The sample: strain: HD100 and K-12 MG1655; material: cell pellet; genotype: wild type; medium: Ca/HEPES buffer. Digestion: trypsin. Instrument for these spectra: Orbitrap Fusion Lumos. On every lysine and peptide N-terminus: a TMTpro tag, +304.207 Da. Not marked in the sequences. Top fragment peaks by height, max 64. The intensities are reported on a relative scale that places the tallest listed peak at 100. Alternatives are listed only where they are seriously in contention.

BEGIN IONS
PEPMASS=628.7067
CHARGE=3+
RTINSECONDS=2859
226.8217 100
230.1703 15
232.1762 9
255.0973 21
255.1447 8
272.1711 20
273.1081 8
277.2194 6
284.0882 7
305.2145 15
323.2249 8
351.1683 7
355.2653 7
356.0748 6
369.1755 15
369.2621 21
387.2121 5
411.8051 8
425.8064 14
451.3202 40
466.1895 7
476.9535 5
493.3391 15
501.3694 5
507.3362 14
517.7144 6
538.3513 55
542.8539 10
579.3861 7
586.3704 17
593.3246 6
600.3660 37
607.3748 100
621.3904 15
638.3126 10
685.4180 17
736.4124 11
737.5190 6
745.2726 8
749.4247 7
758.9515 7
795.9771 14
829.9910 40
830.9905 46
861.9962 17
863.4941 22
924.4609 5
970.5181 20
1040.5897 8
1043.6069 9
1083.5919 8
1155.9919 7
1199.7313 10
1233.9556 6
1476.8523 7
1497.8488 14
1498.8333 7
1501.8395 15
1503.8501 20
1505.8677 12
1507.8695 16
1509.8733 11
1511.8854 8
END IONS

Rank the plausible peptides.
1. KIYADM[+15.9949]SK, probability 99%

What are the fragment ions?
305.2145 tag ion | 369.2621 b1²⁺ | 425.8064 b2²⁺ | 451.3202 y1 | 507.3362 b3²⁺ | 538.3513 y2 | 542.8539 b4²⁺ | 600.3660 b5²⁺ | 607.3748 precursor-CH4SO³⁺ | 621.3904 y3-CH4SO | 736.4124 y4-CH4SO | 737.5190 b1 | 970.5181 y6-CH4SO | 1199.7313 b5